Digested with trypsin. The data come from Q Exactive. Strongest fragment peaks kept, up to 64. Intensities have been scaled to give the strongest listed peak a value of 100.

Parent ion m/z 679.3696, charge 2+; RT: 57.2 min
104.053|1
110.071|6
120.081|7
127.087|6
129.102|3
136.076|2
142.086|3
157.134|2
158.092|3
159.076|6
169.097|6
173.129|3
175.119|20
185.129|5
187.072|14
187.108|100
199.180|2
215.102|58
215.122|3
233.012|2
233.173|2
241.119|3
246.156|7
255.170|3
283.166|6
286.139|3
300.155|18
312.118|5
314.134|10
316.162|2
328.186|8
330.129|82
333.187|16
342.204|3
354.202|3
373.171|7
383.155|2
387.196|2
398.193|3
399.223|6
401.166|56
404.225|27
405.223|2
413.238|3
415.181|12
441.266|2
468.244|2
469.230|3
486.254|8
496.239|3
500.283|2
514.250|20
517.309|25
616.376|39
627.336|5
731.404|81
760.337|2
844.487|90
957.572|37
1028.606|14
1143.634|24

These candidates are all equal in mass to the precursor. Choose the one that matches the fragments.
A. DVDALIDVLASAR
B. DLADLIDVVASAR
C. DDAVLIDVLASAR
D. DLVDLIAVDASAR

A, that is, DVDALIDVLASAR. Matched b and y ions stand at 16 for A, 6 for B, 12 for C and 5 for D.

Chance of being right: 0.99
Annotation:
175.12 → y1
246.16 → y2
333.19 → y3
404.23 → y4
517.31 → y5
616.38 → y6
731.40 → y7
844.49 → y8
957.57 → y9
1028.61 → y10
1143.63 → y11
215.10 → b2
330.13 → b3
401.17 → b4
514.25 → b5
627.34 → b6
158.09 → y1-NH3
316.16 → y3-NH3
387.20 → y4-NH3
500.28 → y5-NH3
312.12 → b3-H2O
383.16 → b4-H2O
496.24 → b5-H2O
187.11 → a2
373.17 → a4
486.25 → a5
157.13 → internal-AL-CO
159.08 → internal-AS
185.13 → internal-AL
187.07 → internal-DA
286.14 → internal-VDA
300.16 → internal-DAL
328.19 → internal-IDV
342.20 → internal-LID
399.22 → internal-VDAL
413.24 → internal-DALI